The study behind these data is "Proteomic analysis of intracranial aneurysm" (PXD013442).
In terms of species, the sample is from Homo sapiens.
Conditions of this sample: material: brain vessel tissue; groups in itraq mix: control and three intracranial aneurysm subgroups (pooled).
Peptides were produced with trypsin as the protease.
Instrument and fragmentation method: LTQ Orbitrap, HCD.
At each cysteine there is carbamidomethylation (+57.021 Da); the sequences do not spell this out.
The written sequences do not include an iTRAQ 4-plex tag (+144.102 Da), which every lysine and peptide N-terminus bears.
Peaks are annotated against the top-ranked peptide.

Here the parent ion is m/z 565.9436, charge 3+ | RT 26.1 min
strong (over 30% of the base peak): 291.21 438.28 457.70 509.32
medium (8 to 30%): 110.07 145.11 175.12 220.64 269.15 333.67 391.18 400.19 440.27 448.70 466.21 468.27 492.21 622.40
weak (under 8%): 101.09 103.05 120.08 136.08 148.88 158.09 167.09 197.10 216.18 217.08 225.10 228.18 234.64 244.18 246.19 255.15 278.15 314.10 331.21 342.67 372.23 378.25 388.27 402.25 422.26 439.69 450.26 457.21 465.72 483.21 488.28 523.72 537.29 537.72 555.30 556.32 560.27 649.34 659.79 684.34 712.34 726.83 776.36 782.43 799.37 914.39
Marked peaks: y1 +K (291.21) | y2 +F (438.28) | y3 +A (509.32) | y4 +L (622.40) | y5 +C (782.43) | y11^2+ (726.83) | b1 +V (244.18) | b2 +S (331.21) | b3 +H (468.27) | b3^2+ (234.64) | b4 +S (555.30) | b4^2+ (278.15) | b5 +E (684.34) | b5^2+ (342.67) | b6 +D (799.37) | b6^2+ (400.19) | b7 +D (914.39) | b7^2+ (457.70) | b8^2+ +C (537.72) | b3-H2O (450.26) | b4-H2O (537.29) | b4-H2O^2+ (269.15) | b5-H2O^2+ (333.67) | b6-H2O^2+ (391.18) | b7-H2O^2+ (448.70) | a1 (216.18) | a3 (440.27) | precursor-NH3^3+ (560.27) | int(SH-CO) (197.10) | int(SE) (217.08) | int(SH) (225.10) | imm(H) (110.07) | imm(F) (120.08) | whole tag (145.11)
Potential peptides:
* VSHSEDDCLAFK [confident]
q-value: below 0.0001 | From protein: Complement C3 (C3, P01024) | Location: 1451-1462 | Organism: Homo sapiens | Measured neutral mass: 1694.809 Da | Order not fixed by the main ion series: none